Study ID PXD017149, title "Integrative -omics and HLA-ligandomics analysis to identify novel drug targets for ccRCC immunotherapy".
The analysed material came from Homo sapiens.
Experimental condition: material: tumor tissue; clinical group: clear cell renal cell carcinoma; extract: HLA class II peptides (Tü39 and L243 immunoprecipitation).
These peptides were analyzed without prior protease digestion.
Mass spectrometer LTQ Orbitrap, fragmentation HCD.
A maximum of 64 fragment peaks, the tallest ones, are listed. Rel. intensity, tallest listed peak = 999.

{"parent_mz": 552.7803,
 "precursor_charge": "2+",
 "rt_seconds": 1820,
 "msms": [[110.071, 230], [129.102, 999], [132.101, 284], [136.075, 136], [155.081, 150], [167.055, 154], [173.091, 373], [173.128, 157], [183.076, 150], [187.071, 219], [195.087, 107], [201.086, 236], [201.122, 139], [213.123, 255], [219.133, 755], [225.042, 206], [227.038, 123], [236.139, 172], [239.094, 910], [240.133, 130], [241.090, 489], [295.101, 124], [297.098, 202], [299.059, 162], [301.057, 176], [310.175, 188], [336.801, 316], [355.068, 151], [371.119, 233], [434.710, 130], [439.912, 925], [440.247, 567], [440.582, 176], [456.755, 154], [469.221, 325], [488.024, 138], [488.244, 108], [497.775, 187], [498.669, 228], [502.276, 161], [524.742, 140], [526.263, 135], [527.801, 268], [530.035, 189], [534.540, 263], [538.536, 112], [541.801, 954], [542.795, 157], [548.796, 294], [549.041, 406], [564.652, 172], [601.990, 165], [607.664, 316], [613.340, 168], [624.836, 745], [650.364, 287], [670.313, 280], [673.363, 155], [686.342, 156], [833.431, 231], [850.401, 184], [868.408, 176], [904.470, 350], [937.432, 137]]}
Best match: EAAGKSSGPTSL
Chance of being right: 90%
Next best: none in contention
PTMs: none | Monoisotopic mass: 1103.5459 Da | Backbone bonds with an ion: 4 of 11 | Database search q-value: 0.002 | Species: Homo sapiens | Precursor neutral mass: 1103.546 Da
Explained peaks:
132.101,y1
173.091,a2
183.076,b2-H2O
201.086,b2
201.122,y2-H2O
219.133,y2
434.710,b10-H2O++
526.263,b6-H2O
670.313,b8-H2O
833.431,y9
868.408,b10-H2O
904.470,y10